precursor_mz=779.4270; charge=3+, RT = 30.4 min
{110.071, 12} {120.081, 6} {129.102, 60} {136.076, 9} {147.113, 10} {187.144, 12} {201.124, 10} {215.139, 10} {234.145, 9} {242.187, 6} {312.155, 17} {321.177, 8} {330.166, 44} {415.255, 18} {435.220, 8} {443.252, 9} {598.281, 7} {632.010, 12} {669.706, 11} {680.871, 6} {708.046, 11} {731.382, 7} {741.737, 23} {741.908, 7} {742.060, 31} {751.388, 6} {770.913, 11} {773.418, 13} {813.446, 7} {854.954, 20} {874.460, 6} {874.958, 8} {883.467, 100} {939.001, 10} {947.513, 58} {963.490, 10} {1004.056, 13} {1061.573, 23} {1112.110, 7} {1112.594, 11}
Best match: ITDIKGPEFLLRQNLYNSSK
Probability: 0.99
Chemical formula: C105H170N28O32
Monoisotopic mass: 2335.2536 Da
Error: +2.4 ppm
Explained intensity: 78%
Bond coverage: 12 of 19
Protein: Transporter, hydrophobe/amphiphile efflux-1 (HAE1) family (Amuc_2042, B2UP81)
Residues: 810-829
Taxon: Akkermansia muciniphila
Neutral mass: 2335.259 Da
Residues the ladder does not order: I1-T2, P7-E8, F9-N14
Ions assigned: y1 at 147.113 | y2 at 234.145 | y3 at 321.177 | y4 at 435.220 | y5 at 598.281 | y12^2 at 741.908 | y14^2 at 854.954 | y15^2 at 883.467 | y16^2 at 947.513 | y17^2 at 1004.056 | y17^3 at 669.706 | y18^2 at 1061.573 | y18^3 at 708.046 | b2 at 215.139 | b3 at 330.166 | b4 at 443.252 | b14^2 at 813.446 | y1-18 at 129.102 | y15-18^2 at 874.460 | y15-17^2 at 874.958 | y16-17^2 at 939.001 | b3-18 at 312.155 | a2 at 187.144 | a4 at 415.255 | precursor-18^3 at 773.418 | internal IK at 242.187 | Imm-F at 120.081 | Imm-Y at 136.076

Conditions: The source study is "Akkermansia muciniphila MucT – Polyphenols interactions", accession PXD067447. The sample was obtained from Akkermansia muciniphila ATCC BAA-835. The sample: strain: MucT (ATCC BAA-835); material: cells; medium: basal medium; treatment: vehicle control; time: 21 h. The proteins had been digested by trypsin. Fragmentation was carried out by HCD, with Orbitrap Exploris 480 as the instrument.